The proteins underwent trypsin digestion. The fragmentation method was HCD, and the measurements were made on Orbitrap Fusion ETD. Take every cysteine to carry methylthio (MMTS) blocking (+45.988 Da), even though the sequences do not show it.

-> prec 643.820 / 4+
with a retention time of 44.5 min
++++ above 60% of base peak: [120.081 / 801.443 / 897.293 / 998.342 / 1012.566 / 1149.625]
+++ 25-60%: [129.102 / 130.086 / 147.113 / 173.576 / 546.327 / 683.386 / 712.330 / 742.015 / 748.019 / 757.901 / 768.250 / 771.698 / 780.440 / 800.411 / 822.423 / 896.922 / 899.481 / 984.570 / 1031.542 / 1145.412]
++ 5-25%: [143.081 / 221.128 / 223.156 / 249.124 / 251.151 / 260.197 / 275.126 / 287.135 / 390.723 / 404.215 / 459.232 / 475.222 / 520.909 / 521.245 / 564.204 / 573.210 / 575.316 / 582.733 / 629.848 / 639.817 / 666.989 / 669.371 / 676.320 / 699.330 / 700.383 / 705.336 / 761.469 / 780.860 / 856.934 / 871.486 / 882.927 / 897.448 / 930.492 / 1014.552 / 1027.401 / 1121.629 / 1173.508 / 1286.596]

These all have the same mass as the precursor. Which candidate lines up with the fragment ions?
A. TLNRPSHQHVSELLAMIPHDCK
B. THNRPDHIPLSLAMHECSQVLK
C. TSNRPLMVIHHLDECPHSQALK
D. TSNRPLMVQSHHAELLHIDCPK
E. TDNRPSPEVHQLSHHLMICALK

Select C (TSNRPLMVIHHLDECPHSQALK). Series b and y, matched ions: 2 for A, 3 for B, 27 for C, 6 for D and 4 for E.

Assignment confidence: 0.99
Fragment annotation:
- 1012.566: b9
- 1149.625: b10
- 899.481: b8
- 546.327: y5
- 771.698: b20 3+
- 712.330: y12 2+
- 147.113: y1
- 800.411: b7
- 822.423: b14 2+
- 757.901: b13 2+
- 129.102: y1-H2O
- 780.440: y7
- 896.922: b15 2+
- 130.086: y1-NH3
- 984.570: a9
- 748.019: b19 3+
- 683.386: y6
- 871.486: a8
- 521.245: internal-PHSQA
- 705.336: b18 3+
- 575.316: b10 2+
- 251.151: internal-IH
- 1173.508: y10
- 475.222: y12 3+
- 780.860: y13 2+
- 390.723: y7 2+
- 669.371: b6
- 520.909: y13 3+
- 700.383: b12 2+
- 1121.629: a10
- 676.320: b17 3+
- 1286.596: y11
- 287.135: internal-SQA
- 223.156: internal-IH-CO
- 275.126: internal-HH
- 260.197: y2
- 459.232: b4